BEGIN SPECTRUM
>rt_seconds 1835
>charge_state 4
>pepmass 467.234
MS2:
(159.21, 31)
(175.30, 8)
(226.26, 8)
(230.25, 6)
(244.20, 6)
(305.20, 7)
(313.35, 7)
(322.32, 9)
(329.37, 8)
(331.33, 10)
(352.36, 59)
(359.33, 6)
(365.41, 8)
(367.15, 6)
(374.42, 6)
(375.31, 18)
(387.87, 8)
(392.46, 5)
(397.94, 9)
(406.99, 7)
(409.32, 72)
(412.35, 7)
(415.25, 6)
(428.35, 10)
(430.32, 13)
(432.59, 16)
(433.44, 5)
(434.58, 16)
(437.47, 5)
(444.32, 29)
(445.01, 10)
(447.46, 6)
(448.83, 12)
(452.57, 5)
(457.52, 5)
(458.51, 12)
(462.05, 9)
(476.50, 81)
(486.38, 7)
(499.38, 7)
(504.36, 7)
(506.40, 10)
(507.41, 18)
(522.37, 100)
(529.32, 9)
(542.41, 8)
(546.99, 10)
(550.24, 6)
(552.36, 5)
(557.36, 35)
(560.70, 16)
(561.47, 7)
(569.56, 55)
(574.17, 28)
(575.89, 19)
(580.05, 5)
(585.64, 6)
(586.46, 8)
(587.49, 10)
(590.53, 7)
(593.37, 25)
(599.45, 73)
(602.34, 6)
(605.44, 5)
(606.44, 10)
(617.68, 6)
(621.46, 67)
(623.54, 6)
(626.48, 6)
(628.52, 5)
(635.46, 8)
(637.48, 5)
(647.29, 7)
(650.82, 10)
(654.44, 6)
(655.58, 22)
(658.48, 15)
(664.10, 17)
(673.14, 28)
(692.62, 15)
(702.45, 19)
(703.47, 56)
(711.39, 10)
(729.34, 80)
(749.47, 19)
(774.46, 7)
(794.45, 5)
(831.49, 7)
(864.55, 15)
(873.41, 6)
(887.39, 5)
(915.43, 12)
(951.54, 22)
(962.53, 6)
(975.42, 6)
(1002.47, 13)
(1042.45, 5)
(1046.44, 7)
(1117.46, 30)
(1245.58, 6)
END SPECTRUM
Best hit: AAREED[+57.0215]WSDKVLSFR, 0.85 / another sequence or form, 0.15
Mods: carbamidomethylation on D6
Formula: C81H124N24O27
Calculated mass: 1864.9068 Da
Intensity explained: 53%
Bond coverage: 12 of 14
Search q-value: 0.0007
Identified fragments: 175.30 y(1), 322.32 y(2), 409.32 y(3), 522.37 y(4), 621.46 y(5), 749.47 y(6), 375.31 y(6)^2+, 864.55 y(7), 951.54 y(8), 476.50 y(8)^2+, 569.56 y(9)^2+, 655.58 y(10)^2+, 599.45 y(14)^3+, 428.35 b(4), 557.36 b(5), 729.34 b(6), 365.41 b(6)^2+, 915.43 b(7), 458.51 b(7)^2+, 1002.47 b(8), 1117.46 b(9), 1245.58 b(10), 623.54 b(10)^2+, 673.14 b(11)^2+, 305.20 y(2)-NH3, 504.36 y(4)-H2O, 529.32 a(5), 159.21 imm(W)

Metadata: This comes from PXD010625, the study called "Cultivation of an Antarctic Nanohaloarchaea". Digestion enzyme: trypsin. Acquisition instrument: Orbitrap Fusion Lumos. Fragment m/z values are accurate only to about 0.5.